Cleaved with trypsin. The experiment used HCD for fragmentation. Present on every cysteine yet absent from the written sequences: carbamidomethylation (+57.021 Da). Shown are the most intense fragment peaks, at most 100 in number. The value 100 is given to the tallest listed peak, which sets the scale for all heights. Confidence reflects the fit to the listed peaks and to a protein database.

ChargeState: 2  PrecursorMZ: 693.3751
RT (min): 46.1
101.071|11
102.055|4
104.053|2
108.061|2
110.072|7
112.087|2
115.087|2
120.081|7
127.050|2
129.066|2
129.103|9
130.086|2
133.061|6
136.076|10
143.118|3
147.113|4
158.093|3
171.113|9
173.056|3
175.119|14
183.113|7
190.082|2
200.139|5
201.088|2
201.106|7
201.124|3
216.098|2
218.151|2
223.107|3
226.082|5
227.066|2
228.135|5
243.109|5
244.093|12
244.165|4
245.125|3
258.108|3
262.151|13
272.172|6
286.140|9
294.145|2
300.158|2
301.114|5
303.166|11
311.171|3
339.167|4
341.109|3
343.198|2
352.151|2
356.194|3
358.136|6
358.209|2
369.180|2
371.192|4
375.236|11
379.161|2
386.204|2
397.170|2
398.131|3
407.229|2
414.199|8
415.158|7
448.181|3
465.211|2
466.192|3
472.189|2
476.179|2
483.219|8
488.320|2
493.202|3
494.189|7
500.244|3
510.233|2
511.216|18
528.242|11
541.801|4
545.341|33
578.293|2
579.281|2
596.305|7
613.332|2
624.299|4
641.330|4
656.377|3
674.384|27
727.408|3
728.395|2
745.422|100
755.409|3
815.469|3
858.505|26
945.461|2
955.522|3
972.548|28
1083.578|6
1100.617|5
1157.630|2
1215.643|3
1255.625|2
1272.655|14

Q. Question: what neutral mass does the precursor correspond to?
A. 1384.736 Da, the result of (m/z minus 1.00728) times 2.

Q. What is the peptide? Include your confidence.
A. IGDQNIAEGLISR
Confidence: 0.99

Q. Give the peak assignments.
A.
- y1 +R, 175.119
- y2 +S, 262.151
- y3 +I, 375.236
- y4 +L, 488.320
- y5 +G, 545.341
- y6 +E, 674.384
- y7 +A, 745.422
- y8 +I, 858.505
- y9 +N, 972.548
- y10 +Q, 1100.617
- y11 +D, 1215.643
- y12 +G, 1272.655
- b2 +IG, 171.113
- b3 +D, 286.140
- b4 +Q, 414.199
- b5 +N, 528.242
- b6 +I, 641.330
- y1-17, 158.093
- y2-17, 245.125
- y3-17, 358.209
- y6-18, 656.377
- y7-18, 727.408
- y7-17, 728.395
- y9-17, 955.522
- y10-17, 1083.578
- y10-18^2, 541.801
- y12-17, 1255.625
- b4-17, 397.170
- b5-18, 510.233
- b5-17, 511.216
- b6-17, 624.299
- a2, 143.118
- a4, 386.204
- a5, 500.244
- a6, 613.332
- GD internal, 173.056
- IS-18 internal, 183.113
- NI-28 internal, 200.139
- AE internal, 201.088
- IS internal, 201.124
- DQ-28 internal, 216.098
- NI internal, 228.135
- QN internal, 243.109
- DQ internal, 244.093
- AEG internal, 258.108
- EGL internal, 300.158
- GDQ internal, 301.114
- QNI internal, 356.194
- DQN internal, 358.136
- IAEG internal, 371.192
- GDQN internal, 415.158
- imm Q, 101.071
- imm E, 102.055
- imm R-17, 112.087

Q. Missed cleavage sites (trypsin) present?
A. None present.

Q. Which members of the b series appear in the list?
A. b2, b3, b4, b5 and b6.